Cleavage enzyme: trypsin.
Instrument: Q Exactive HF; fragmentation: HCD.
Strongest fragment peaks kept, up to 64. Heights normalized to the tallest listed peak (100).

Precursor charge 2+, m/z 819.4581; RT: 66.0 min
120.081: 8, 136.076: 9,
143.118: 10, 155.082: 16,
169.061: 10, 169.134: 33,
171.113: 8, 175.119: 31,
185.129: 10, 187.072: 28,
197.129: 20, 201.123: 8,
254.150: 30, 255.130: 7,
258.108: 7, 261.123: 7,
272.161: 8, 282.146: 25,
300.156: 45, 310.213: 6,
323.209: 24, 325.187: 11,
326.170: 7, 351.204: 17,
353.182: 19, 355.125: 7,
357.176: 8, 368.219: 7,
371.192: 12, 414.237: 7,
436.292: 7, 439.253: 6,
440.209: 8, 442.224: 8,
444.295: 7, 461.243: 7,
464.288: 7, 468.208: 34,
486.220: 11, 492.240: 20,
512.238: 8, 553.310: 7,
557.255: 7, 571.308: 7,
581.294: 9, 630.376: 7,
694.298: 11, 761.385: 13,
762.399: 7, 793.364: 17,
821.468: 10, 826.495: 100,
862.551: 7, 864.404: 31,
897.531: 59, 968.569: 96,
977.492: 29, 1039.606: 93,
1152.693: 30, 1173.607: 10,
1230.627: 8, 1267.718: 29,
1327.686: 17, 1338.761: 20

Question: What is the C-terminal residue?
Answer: R, arginine.

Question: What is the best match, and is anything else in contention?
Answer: EGIADLAAAPVWGLVR
Match probability: 0.99

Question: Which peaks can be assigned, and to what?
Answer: y1 at 175.119, y4 at 444.295, y5 at 630.376, y7 at 826.495, y8 at 897.531, y9 at 968.569, y10 at 1039.606, y11 at 1152.693, y12 at 1267.718, y13 at 1338.761, b2 at 187.072, b3 at 300.156, b4 at 371.192, b5 at 486.220, b2-H2O at 169.061, b3-H2O at 282.146, b4-H2O at 353.182, b5-H2O at 468.208, b6-H2O at 581.294, a3 at 272.161, int. GI-CO at 143.118, int. PV-CO at 169.134, int. GI at 171.113, int. IA at 185.129, int. PV at 197.129, int. GIAD at 357.176, int. PVWGL at 553.310

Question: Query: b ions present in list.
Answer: b2, b3, b4 and b5.